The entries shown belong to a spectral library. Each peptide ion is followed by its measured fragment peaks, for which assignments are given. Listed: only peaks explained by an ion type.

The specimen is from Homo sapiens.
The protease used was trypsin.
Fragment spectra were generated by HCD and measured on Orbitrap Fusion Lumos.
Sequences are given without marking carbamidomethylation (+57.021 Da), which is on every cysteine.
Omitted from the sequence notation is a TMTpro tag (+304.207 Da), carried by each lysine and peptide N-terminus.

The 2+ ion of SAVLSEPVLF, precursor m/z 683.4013
562.35:100 "b3"
891.51:92 "b6"
675.44:67 "b4"
279.17:39 "y2"
463.28:34 "b2"
744.46:32 "b5-H2O"
873.50:32 "b6-H2O"
762.47:28 "b5"
863.51:14 "a6"
392.25:14 "b1"
310.21:13 "int. PVL"
120.08:11 "imm. F"
534.36:11 "a3"
166.09:10 "y1"
475.29:9 "y4"
1087.63:5 "b8"
305.21:4 "tag ion"
435.29:4 "a2"
Certainty: 99%